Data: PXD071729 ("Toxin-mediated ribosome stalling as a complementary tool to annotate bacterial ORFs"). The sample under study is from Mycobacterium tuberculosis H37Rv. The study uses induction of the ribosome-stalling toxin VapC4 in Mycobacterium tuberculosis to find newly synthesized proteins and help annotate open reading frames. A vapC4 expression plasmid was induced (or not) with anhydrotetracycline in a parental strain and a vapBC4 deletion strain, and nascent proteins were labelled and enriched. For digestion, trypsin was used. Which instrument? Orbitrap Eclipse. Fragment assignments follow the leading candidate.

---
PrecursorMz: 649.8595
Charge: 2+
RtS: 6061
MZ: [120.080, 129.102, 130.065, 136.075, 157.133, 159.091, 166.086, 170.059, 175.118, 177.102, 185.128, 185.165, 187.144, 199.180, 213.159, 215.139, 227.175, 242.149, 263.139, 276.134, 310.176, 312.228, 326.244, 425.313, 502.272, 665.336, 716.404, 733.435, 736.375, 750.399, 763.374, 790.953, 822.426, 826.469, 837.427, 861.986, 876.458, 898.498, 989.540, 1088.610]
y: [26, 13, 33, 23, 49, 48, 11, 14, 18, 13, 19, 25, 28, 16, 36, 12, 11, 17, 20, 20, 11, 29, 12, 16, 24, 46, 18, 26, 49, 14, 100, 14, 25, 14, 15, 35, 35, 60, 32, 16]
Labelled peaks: 898.498 y8, 159.091 Imm-W, 187.144 a2, 175.118 y1, 215.139 b2
Shortlist:
1) TLWPDAVELVR	0.90
Formula: C60H95N15O17 | Mass error: +1.1 ppm | Bond coverage: 3 of 10 | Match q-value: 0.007 | From protein: Thiazole synthase (thiG, P9WG73) | Neutral mass: 1297.704 Da | Residues the ladder does not order: T1-L2, P4-V10